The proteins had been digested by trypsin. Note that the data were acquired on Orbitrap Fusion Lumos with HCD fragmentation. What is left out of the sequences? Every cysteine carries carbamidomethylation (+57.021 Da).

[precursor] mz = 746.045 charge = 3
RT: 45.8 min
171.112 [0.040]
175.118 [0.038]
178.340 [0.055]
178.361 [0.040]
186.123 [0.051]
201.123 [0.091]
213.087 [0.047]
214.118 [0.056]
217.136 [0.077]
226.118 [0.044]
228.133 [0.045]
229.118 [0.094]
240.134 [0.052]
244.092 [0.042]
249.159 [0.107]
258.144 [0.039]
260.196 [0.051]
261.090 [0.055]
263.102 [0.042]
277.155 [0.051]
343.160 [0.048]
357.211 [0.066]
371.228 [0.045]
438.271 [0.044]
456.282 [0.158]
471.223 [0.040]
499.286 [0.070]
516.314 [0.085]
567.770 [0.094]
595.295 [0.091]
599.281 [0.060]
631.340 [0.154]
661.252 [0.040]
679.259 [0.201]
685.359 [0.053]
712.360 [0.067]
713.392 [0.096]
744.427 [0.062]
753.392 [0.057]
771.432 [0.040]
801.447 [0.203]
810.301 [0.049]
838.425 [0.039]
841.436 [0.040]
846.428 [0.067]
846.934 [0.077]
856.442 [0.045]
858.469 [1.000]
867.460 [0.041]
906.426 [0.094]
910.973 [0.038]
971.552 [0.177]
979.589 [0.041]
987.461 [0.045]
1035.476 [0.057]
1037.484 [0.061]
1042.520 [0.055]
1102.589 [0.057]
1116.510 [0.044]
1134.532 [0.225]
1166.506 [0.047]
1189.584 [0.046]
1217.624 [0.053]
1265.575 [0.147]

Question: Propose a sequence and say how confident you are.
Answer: VEKVPDSTYDMIGGLDQQIK
Confidence: high

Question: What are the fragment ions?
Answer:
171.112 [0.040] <internal-IG>
175.118 [0.038] <?>
178.340 [0.055] <?>
178.361 [0.040] <?>
186.123 [0.051] <?>
201.123 [0.091] <a2>
213.087 [0.047] <internal-PD>
214.118 [0.056] <?>
217.136 [0.077] <?>
226.118 [0.044] <?>
228.133 [0.045] <internal-IGG>
229.118 [0.094] <b2>
240.134 [0.052] <internal-EK-H2O>
244.092 [0.042] <internal-DQ>
249.159 [0.107] <?>
258.144 [0.039] <internal-EK>
260.196 [0.051] <y2>
261.090 [0.055] <?>
263.102 [0.042] <?>
277.155 [0.051] <?>
343.160 [0.048] <internal-GGLD>
357.211 [0.066] <b3>
371.228 [0.045] <y3-NH3>
438.271 [0.044] <b4-H2O>
456.282 [0.158] <b4>
471.223 [0.040] <?>
499.286 [0.070] <y4-NH3>
516.314 [0.085] <y4>
567.770 [0.094] <b10++>
595.295 [0.091] <?>
599.281 [0.060] <?>
631.340 [0.154] <y5>
661.252 [0.040] <?>
679.259 [0.201] <internal-PDSTYD>
685.359 [0.053] <?>
712.360 [0.067] <?>
713.392 [0.096] <?>
744.427 [0.062] <y6>
753.392 [0.057] <?>
771.432 [0.040] <?>
801.447 [0.203] <y7>
810.301 [0.049] <?>
838.425 [0.039] <b8-H2O>
841.436 [0.040] <y8-NH3>
846.428 [0.067] <?>
846.934 [0.077] <?>
856.442 [0.045] <b8>
858.469 [1.000] <y8>
867.460 [0.041] <?>
906.426 [0.094] <?>
910.973 [0.038] <?>
971.552 [0.177] <y9>
979.589 [0.041] <?>
987.461 [0.045] <?>
1035.476 [0.057] <?>
1037.484 [0.061] <?>
1042.520 [0.055] <?>
1102.589 [0.057] <y10>
1116.510 [0.044] <?>
1134.532 [0.225] <b10>
1166.506 [0.047] <?>
1189.584 [0.046] <?>
1217.624 [0.053] <y11>
1265.575 [0.147] <b11>

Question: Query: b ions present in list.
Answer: b2, b3, b4, b8, b10 and b11.

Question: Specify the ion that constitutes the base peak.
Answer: That's y8 at m/z 858.469, in other words the last 8 residues (GGLDQQIK), charge 1+.

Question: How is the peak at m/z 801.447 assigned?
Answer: For m/z 801.447, the assignment is y7: the last 7 residues (GLDQQIK), charge 1+.